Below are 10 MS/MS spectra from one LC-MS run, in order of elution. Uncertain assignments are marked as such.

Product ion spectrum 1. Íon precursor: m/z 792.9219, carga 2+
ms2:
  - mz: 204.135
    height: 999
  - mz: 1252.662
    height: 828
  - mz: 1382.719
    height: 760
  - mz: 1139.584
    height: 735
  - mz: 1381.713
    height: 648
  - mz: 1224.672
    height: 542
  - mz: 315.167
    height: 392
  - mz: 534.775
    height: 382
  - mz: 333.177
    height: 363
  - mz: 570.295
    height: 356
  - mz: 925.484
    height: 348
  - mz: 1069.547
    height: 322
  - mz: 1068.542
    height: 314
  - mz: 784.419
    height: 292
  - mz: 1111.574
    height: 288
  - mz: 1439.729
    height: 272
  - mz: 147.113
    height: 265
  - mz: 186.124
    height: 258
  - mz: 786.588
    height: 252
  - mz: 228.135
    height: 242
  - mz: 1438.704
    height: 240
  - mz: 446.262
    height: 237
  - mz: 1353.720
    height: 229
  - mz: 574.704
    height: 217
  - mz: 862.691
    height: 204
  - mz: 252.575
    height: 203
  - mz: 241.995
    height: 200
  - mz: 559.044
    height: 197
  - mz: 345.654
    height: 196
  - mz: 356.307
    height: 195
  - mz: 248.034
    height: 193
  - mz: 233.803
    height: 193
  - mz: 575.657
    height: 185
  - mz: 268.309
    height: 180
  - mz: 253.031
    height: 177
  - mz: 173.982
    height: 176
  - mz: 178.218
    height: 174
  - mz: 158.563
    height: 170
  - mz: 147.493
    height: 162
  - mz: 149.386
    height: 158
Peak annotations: y1 at 147.11, y2-H2O at 186.12, y2 at 204.14, b2 at 228.14, y3-H2O at 315.17, y3 at 333.18, y4 at 446.26, b9(2+) at 534.78, b10(2+) at 570.30, b8 at 925.48, b9 at 1068.54, y10-H2O at 1069.55, b10 at 1139.58, a11 at 1224.67, b11 at 1252.66, a12 at 1353.72, b12 at 1381.71, b12 iso1 at 1382.72
First choice: VQNRPTTQE[Methyl]ALEGK, probable, 90%

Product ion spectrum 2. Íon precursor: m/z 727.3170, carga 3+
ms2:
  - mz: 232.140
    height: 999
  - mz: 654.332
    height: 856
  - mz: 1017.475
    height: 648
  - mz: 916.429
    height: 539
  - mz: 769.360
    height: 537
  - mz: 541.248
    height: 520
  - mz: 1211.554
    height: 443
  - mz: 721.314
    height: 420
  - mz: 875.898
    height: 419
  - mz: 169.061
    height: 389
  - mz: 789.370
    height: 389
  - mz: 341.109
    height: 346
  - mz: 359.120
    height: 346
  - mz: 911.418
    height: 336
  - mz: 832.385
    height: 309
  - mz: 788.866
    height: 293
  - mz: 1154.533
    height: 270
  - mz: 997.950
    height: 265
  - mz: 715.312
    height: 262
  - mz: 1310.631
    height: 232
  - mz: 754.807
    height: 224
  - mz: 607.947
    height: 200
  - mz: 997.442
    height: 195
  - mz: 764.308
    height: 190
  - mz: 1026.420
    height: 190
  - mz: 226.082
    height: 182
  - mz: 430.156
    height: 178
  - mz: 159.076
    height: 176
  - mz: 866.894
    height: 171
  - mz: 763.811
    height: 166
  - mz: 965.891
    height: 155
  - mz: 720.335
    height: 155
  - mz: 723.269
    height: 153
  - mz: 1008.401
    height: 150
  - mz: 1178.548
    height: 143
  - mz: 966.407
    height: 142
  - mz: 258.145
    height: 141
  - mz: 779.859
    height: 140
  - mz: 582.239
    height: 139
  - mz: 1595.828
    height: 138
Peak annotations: a2 at 159.08, b2-H2O at 169.06, b3-H2O at 226.08, y2 at 232.14, b4-H2O at 341.11, b4 at 359.12, b5 at 430.16, y5 at 541.25, b12(2+) at 582.24, y6 at 654.33, y13(2+) at 720.34, parent-H2O(3+) at 721.31, b8-H2O at 723.27, b15-H2O(2+) at 754.81, b15(2+) at 763.81, b15(2+) iso1 at 764.31, y7 at 769.36, y14-H2O(2+) at 779.86, y14(2+) at 788.87, y14(2+) iso1 at 789.37, y15(2+) at 832.39, y16-H2O(2+) at 866.89, y16(2+) at 875.90, y17(2+) at 911.42, y8 at 916.43, y19(2+) at 997.44, y19(2+) iso1 at 997.95, b11-H2O at 1008.40, y9 at 1017.48, b11 at 1026.42, y10 at 1154.53, y11 at 1211.55, y12 at 1310.63
First choice: [Acetyl]-SGGDASSHEVGHTFDLGHDGR, probable, 85% / other, outside chance, 15%

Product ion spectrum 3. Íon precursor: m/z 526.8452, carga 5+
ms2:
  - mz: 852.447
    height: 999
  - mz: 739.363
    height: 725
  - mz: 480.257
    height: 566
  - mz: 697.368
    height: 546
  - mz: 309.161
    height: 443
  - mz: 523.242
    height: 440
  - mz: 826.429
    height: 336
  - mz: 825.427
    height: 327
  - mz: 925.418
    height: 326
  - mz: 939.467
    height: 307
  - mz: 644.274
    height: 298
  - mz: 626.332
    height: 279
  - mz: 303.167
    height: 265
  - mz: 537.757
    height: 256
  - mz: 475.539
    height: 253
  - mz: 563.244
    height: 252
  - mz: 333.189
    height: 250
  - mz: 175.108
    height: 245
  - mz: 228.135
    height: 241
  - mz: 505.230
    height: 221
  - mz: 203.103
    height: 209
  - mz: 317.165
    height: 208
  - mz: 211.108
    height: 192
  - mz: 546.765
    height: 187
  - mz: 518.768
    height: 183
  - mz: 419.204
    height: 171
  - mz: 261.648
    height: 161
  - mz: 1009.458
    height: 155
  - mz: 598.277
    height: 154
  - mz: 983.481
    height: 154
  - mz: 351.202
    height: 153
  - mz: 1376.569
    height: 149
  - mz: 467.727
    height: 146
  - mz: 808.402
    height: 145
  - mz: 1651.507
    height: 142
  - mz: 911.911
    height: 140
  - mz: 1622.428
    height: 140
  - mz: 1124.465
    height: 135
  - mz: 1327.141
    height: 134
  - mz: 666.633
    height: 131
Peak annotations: y5(2+) at 309.16, b5(2+) at 317.17, y3 at 333.19, y7(2+) at 419.20, b8(2+) at 467.73, y12(3+) at 475.54, y4 at 480.26, y9(2+) at 505.23, parent-NH3(5+) at 523.24, b10-H2O(2+) at 537.76, b10(2+) at 546.77, b16(3+) at 598.28, y11(2+) at 644.27, b17(2+) at 925.42, y9 at 1009.46, y10 at 1124.47
First choice: HRNPQSVDGTIHYDGN[Deamidated]GYHFTGR via the M+1 peak, probable, 90%

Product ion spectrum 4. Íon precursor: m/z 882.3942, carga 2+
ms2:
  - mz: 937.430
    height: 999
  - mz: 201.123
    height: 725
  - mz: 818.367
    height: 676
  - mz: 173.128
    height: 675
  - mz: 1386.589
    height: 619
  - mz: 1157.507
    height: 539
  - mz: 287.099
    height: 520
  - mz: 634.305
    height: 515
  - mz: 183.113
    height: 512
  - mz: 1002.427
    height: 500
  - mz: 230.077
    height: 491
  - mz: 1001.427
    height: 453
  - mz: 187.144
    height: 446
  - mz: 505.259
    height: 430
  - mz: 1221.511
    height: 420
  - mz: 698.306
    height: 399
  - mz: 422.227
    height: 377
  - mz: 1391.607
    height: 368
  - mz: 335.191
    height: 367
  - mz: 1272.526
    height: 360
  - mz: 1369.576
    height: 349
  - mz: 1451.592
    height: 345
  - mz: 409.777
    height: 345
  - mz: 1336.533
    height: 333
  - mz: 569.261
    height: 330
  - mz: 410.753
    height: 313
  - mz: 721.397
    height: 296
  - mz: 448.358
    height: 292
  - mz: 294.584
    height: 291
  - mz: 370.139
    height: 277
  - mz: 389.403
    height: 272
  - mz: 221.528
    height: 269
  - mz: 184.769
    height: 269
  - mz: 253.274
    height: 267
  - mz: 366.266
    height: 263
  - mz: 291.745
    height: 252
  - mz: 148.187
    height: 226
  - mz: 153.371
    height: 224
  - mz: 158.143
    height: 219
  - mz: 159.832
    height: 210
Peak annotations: a2 at 173.13, b2-H2O at 183.11, b2 at 201.12, internal NDG at 287.10, y3 at 335.19, y4 at 422.23, y5-CH4SO at 505.26, y5 at 569.26, y6-CH4SO at 634.31, y6 at 698.31, y8-CH4SO at 937.43, y8 at 1001.43, y8 iso1 at 1002.43, y10-CH4SO at 1157.51, y10 at 1221.51, y11 at 1336.53, y12-CH4SO at 1386.59
First choice: VTLNDGYTW[Oxidation]EM[Oxidation]SSTK, favoured, 75% / other, outside chance, 25%

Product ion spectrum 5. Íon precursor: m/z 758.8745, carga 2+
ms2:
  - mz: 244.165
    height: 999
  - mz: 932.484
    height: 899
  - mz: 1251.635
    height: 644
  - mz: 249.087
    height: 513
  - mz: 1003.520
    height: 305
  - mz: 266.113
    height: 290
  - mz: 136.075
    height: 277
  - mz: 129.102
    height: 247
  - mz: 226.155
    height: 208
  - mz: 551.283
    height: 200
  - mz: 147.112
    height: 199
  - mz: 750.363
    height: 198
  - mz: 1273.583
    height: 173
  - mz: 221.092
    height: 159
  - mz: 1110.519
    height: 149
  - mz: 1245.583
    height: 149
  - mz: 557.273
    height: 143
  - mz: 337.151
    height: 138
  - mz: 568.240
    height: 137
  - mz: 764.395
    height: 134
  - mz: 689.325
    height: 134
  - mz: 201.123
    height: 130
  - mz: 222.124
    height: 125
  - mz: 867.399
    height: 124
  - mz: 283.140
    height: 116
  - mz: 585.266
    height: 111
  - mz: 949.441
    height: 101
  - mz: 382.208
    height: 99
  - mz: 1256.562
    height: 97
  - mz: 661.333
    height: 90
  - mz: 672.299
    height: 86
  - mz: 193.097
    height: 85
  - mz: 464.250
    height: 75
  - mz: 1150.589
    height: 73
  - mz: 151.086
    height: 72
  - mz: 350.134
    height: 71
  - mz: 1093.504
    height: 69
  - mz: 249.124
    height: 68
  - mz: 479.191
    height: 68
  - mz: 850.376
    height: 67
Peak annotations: y1-H2O at 129.10, immonium Y at 136.08, y1 at 147.11, internal GY-CO at 193.10, internal GY at 221.09, y2-H2O at 226.16, y2 at 244.17, b2-NH3 at 249.09, internal TF at 249.12, b2 at 266.11, internal PAN at 283.14, b3-NH3 at 350.13, internal PANV at 382.21, y4 at 464.25, y5 at 551.28, a5 at 557.27, b5-NH3 at 568.24, b5 at 585.27, parent-NH3(2+) at 750.36, y7 at 764.40, b8-NH3 at 850.38, b8 at 867.40, y9 at 932.48, b9-NH3 at 949.44, y10 at 1003.52, b11 at 1110.52, y11 at 1150.59, a12 at 1245.58, y12 at 1251.64, b12-NH3 at 1256.56, b12 at 1273.58
First choice: KDTFAPANVSGYPK + a sodium ion in place of a proton (+21.982 Da) (site open), probable, 90%

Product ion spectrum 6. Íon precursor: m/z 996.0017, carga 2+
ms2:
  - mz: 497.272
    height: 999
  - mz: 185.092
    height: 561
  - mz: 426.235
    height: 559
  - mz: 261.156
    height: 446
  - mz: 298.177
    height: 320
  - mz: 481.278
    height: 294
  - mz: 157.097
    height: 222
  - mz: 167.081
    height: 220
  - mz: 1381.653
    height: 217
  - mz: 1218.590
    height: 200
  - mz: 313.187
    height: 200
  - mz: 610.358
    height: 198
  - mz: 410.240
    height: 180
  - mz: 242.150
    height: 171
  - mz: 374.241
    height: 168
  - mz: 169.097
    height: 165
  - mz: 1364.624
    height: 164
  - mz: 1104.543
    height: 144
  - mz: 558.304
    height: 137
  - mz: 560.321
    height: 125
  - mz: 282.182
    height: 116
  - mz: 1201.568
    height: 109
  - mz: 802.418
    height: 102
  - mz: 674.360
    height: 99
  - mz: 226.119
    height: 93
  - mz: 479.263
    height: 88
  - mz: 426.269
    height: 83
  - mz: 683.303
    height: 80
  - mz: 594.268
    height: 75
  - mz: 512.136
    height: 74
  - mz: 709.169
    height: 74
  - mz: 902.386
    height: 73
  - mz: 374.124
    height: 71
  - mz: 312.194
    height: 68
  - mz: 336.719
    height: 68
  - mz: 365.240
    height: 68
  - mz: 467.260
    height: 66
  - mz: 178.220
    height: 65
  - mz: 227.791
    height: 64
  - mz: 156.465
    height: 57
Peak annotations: a2 at 157.10, b2-H2O at 167.08, b2 at 185.09, internal LQ at 242.15, y2 at 261.16, b3 at 298.18, internal ALQ at 313.19, y3 at 374.24, b4 at 426.24, internal LQAL at 426.27, b5-H2O at 479.26, b5 at 497.27, y4 at 560.32, b6 at 610.36, y5 at 674.36, y7 at 802.42, y10 at 1104.54, y11-NH3 at 1201.57, y11 at 1218.59, y12-NH3 at 1364.62, y12 at 1381.65
First choice: [Acetyl]-AALQALYNSTNGANWINK, probable, 90%

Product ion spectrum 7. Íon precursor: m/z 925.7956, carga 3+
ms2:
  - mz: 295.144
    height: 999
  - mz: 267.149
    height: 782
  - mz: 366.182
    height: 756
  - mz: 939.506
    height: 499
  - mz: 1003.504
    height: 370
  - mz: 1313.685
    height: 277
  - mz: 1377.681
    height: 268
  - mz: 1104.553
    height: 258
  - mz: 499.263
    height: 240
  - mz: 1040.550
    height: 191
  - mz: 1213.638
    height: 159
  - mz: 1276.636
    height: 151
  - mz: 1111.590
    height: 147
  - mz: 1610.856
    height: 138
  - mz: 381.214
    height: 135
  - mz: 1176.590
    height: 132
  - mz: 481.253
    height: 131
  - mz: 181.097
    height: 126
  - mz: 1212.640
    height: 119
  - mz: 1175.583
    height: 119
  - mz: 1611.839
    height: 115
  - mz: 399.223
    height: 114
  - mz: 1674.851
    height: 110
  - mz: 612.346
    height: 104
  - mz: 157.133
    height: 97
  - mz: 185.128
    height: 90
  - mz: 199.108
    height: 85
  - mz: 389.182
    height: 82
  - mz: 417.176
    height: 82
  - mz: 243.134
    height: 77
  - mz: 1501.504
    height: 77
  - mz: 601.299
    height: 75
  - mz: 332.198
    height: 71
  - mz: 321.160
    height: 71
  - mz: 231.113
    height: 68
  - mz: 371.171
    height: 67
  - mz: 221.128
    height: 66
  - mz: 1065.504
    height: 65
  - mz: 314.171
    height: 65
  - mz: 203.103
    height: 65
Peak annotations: internal AL-CO at 157.13, internal PT-H2O at 181.10, internal AL at 185.13, internal PT at 199.11, internal TT at 203.10, internal LE at 243.13, a2 at 267.15, b2 at 295.14, internal ALE at 314.17, internal FAL at 332.20, b3 at 366.18, internal PTVT at 399.22, y4-H2O at 481.25, y4 at 499.26, y5 at 612.35, y8-CH4SO at 939.51, y8 at 1003.50, y9-CH4SO at 1040.55, y9 at 1104.55, y10-CH4SO at 1111.59, y10 at 1175.58, y10 iso1 at 1176.59, y11-CH4SO at 1212.64, y11-CH4SO iso1 at 1213.64, y11 at 1276.64, y12-CH4SO at 1313.69, y12 at 1377.68, y15-CH4SO at 1610.86, y15 at 1674.85
First choice: FFALEGTFTSPTVTTATPFM[Oxidation]IH[Carbamidomethyl]TGK, outside chance, 35% / other, favoured, 65%

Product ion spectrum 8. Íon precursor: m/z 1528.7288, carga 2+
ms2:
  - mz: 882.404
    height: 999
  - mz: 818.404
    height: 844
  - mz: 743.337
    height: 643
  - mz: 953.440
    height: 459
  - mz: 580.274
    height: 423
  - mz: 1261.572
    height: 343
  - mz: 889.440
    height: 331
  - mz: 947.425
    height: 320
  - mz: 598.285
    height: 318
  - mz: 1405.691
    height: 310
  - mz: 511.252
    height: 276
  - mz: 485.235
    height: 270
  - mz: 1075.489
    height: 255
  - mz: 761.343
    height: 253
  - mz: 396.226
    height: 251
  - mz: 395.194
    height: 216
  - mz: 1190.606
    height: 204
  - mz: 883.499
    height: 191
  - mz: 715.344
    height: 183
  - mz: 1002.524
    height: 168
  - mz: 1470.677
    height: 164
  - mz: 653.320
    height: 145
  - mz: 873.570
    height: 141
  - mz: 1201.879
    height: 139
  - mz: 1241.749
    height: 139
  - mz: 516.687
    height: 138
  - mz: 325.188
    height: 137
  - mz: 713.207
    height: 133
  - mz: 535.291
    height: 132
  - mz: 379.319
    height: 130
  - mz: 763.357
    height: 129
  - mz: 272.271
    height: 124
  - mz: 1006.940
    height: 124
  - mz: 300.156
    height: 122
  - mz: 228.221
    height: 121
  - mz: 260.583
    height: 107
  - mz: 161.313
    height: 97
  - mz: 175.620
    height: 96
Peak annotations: b3 at 325.19, y3 at 395.19, b4 at 396.23, b5 at 511.25, y5-CH4SO at 535.29, b6-H2O at 580.27, b6 at 598.29, b7-H2O at 743.34, b7 at 761.34, y8-CH4SO at 818.40, y8 at 882.40, y18-H2O(2+) at 889.44, b8 at 947.43, y9 at 953.44, y10-CH4SO at 1002.52, b9 at 1075.49, y12-CH4SO at 1190.61, b10 at 1261.57, y15-CH4SO at 1405.69, b12-H2O at 1470.68
First choice: [Delta:H(2)C(2)]-LANADSYWQWVQVGSASTIAPGEGFTM[Oxidation]K, outside chance, 35% / [Delta:H(2)C(2)]-LANADSYWQWVQVGSASTIAP[Oxidation]GEGFTMK, outside chance, 5% / other, uncertain, 60%
These differ only in where the modification sits.

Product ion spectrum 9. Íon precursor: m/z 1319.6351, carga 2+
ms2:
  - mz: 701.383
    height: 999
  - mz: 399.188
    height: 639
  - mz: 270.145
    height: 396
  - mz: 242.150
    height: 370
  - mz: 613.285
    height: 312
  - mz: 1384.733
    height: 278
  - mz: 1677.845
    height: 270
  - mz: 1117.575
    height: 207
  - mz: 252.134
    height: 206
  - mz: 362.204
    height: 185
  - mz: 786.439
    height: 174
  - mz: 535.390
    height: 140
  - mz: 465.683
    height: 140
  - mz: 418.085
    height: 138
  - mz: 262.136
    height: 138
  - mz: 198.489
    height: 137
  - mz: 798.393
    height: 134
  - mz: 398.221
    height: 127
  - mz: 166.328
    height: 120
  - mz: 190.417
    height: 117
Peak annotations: a2 at 242.15, b2-H2O at 252.13, b2 at 270.15, y3 at 362.20, b3 at 399.19, b5 at 613.29, y6 at 701.38, y7-H2O at 798.39, y10 at 1117.58, y13 at 1384.73
First choice: [Acetyl]-NIEVDYWYEGPISLTDPELNTK, uncertain, 40% / other, uncertain, 60%

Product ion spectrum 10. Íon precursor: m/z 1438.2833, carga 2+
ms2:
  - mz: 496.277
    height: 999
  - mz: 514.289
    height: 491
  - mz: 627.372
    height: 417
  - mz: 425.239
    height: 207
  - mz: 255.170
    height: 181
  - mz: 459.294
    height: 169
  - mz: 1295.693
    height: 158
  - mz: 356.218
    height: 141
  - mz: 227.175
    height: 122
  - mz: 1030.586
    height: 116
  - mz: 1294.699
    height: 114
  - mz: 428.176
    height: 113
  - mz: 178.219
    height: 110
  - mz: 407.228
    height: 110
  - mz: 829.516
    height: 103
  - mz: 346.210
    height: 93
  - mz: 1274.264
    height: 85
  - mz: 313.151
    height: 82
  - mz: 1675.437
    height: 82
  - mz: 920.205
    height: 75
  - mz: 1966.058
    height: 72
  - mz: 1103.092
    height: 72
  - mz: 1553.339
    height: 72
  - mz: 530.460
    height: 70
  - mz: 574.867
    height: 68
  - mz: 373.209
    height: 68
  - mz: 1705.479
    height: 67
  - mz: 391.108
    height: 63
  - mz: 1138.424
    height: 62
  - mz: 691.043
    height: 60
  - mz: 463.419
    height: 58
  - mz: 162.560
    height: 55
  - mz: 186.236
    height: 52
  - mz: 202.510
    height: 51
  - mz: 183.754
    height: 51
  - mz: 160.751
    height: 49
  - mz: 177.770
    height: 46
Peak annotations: a2 at 227.18, b2 at 255.17, internal PNT at 313.15, y4 at 346.21, b3 at 356.22, internal TSAL at 373.21, b4-H2O at 425.24, internal PNTD at 428.18, y5 at 459.29, b5-H2O at 496.28, b5 at 514.29, b6 at 627.37, y9 at 829.52, y11 at 1030.59, y13 at 1294.70, y13 iso1 at 1295.69
First choice: [Acetyl]-LVTSALIPNTDITSLTYSNGSLIIGAAK, uncertain, 40% / other, uncertain, 60%

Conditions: In terms of species, the sample is from Flavobacterium johnsoniae UW101. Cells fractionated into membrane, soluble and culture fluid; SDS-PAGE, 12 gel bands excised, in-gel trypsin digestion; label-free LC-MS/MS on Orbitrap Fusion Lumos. Sample details: strain: UW101; extract: SDS-PAGE gel bands, trypsin digest. Enzymatic digestion was performed using trypsin. Measured on Orbitrap Fusion Lumos.